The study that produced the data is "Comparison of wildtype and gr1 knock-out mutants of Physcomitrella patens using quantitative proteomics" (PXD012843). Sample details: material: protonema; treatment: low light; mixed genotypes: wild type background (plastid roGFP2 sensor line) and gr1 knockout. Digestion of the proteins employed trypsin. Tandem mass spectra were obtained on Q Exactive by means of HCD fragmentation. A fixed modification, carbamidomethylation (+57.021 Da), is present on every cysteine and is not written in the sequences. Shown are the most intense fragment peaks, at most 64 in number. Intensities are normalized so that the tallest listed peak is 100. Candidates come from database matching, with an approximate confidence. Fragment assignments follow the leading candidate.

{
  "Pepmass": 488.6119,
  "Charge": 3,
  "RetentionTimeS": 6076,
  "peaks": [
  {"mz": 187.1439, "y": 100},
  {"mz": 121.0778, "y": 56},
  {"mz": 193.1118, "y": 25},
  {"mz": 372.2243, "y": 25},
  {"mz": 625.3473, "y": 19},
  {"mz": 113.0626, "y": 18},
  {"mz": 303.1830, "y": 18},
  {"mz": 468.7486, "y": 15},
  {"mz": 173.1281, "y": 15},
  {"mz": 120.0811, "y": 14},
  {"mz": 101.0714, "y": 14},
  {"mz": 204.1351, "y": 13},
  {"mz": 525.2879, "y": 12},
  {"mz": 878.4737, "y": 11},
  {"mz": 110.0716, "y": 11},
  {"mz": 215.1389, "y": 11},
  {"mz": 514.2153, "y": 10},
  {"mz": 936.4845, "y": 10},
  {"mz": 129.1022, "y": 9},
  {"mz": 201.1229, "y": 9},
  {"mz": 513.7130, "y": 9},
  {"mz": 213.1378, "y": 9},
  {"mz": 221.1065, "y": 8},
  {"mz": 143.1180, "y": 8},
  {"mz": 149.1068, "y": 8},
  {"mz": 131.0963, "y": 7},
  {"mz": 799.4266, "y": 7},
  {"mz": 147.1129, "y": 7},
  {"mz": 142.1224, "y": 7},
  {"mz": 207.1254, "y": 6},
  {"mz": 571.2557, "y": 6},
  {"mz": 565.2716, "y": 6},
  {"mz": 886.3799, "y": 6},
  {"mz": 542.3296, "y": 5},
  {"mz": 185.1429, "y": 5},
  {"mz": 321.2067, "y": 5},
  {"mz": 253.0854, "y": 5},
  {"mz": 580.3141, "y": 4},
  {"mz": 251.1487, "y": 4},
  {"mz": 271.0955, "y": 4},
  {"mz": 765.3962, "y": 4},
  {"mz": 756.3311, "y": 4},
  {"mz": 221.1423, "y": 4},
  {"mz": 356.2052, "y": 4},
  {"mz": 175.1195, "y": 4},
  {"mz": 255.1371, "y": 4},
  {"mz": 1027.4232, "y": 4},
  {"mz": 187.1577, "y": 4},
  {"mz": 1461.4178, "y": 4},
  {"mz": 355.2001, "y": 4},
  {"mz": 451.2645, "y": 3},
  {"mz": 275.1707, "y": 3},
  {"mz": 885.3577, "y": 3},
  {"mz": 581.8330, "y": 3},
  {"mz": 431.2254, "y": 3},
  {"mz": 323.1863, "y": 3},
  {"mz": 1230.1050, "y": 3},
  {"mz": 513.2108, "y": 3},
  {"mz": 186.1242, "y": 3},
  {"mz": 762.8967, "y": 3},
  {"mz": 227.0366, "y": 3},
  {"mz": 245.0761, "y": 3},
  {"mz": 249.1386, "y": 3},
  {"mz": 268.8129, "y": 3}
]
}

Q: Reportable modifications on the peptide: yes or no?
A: No, nothing to report.

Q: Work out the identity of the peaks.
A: imm(Q) at 101.0714, imm(H) at 110.0716, y1-H2O at 129.1022, y1 at 147.1129, y2-H2O at 186.1242, a2 at 187.1439, y2 at 204.1351, b2 at 215.1389, y3 at 275.1707, y4-NH3 at 355.2001, y4 at 372.2243, int(SIIH) at 451.2645, y9++ at 468.7486, y10++ at 525.2879, y6 at 542.3296, y11++ at 581.8330, y12++ at 625.3473, y8 at 799.4266, y9 at 936.4845

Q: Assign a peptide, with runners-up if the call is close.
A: TLSIIHEQGLPAGK
How sure: high, 99%
Competing matches: none found

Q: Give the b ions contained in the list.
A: b2.

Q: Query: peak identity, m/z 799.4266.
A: m/z: 799.4266 | Ion: y8 | Description: the last 8 residues (EQGLPAGK), charge 1+